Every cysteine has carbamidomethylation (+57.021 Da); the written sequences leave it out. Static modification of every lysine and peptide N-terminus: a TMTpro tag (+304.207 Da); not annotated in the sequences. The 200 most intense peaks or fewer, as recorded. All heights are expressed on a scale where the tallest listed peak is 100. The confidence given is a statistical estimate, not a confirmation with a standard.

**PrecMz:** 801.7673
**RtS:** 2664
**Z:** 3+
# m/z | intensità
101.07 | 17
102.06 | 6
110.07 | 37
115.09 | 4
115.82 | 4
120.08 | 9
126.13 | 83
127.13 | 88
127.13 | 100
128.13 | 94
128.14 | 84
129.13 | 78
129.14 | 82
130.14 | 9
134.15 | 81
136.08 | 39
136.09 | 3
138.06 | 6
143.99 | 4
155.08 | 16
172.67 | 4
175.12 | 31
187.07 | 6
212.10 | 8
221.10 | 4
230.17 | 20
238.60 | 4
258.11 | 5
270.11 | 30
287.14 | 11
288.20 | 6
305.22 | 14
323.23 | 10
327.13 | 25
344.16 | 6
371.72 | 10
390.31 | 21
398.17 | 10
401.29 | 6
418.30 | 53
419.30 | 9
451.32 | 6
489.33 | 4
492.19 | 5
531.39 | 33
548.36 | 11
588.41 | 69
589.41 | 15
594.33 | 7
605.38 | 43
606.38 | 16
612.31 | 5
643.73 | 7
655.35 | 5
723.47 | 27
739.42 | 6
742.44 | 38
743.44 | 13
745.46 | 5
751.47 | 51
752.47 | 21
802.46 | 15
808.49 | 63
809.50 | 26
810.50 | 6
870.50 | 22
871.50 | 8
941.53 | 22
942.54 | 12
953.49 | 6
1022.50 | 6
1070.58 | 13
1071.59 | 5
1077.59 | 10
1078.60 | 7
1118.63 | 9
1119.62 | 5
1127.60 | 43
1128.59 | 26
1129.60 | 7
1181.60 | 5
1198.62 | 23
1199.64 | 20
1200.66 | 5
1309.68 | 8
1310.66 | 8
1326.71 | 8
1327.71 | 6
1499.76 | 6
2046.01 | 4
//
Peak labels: immonium Q = 101.07 | immonium E = 102.06 | immonium H = 110.07 | immonium F = 120.08 | reporter ion = 126.13 | reporter ion = 127.13 | reporter ion = 127.13 | reporter ion = 128.13 | reporter ion = 128.14 | reporter ion = 129.13 | reporter ion = 129.14 | reporter ion = 130.14 | reporter ion = 134.15 | immonium Y = 136.08 | GP internal = 155.08 | y1 = 175.12 | GE internal = 187.07 | GPG internal = 212.10 | AGE internal = 258.11 | PGD internal = 270.11 | y2 = 288.20 | cleaved tag = 305.22 | GPGD internal = 327.13 | y6(2+) = 371.72 | a1 = 390.31 | PGDQ internal = 398.17 | y3 = 401.29 | b1 = 418.30 | b1 isotope = 419.30 | b2 = 531.39 | y4 = 548.36 | b3 = 588.41 | b3 isotope = 589.41 | y5 = 605.38 | y5 isotope = 606.38 | a4 = 723.47 | y6 = 742.44 | y6 isotope = 743.44 | b4 = 751.47 | b4 isotope = 752.47 | b5 = 808.49 | b5 isotope = 809.50 | b5 2nd isotope = 810.50 | y7 = 870.50 | y7 isotope = 871.50 | y8 = 941.53 | y8 isotope = 942.54 | y9 = 1070.58 | y9 isotope = 1071.59 | b8 = 1077.59 | y10 = 1127.60 | y10 isotope = 1128.59 | y10 2nd isotope = 1129.60 | y11-NH3 = 1181.60 | y11 = 1198.62 | y12-NH3 = 1309.68 | y12 = 1326.71 | y12 isotope = 1327.71
Proposed peptide: LLGYGPGDQAGEAQHGFLLR, probability 99%
Mods: only the fixed ones
Calculated monoisotopic mass: 2402.2667 Da
Precursor mass error: +5.5 ppm
Matched intensity: 89%
Cleavages seen: 17 of 19
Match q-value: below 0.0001
Protein: UMP-CMP kinase 2, mitochondrial (Cmpk2, Q3U5Q7)
Protein positions: 115-134
Residues whose order the peaks leave open: P6-D8

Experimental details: Taxonomy: Mus musculus. The sample: material: medial prefrontal cortex. Proteins were digested with trypsin. Spectra were acquired on Orbitrap Fusion Lumos.